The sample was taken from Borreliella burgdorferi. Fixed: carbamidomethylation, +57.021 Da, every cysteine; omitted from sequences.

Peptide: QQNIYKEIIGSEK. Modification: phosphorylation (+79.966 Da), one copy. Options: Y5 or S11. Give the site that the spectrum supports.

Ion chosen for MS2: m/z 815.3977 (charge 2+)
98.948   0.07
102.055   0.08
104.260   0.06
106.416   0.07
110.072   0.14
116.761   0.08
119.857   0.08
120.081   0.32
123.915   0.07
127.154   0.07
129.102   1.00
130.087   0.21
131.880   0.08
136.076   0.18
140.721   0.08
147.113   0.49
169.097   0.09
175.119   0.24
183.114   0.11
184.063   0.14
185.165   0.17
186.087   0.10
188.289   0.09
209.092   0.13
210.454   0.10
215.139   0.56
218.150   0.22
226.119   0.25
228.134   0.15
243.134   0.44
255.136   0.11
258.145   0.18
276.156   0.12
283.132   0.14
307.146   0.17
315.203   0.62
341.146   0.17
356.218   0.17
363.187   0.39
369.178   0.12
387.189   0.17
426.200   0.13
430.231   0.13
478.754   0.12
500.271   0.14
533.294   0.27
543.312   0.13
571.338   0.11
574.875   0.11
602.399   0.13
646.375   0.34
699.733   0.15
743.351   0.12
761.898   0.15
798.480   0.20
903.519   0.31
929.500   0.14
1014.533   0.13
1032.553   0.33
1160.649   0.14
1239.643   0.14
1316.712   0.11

ion(s): y3+ at 363.187, y6+ at 646.375 and y8+ at 903.519 | fits: Y5 | does not fit: S11. Site = Y5; peptide = QQNIY(+79.97)KEIIGSEK.

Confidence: 0.98
Ion assignments: 147.113 -> y1+ | 276.156 -> y2+ | 363.187 -> y3+ | 533.294 -> y5+ | 646.375 -> y6+ | 903.519 -> y8+ | 129.102 -> y1-H2O+ | 130.087 -> y1-NH3+ | 258.145 -> y2-H2O+ | 356.218 -> internal EII | 387.189 -> internal IGSE | 102.055 -> immonium E | 136.076 -> immonium Y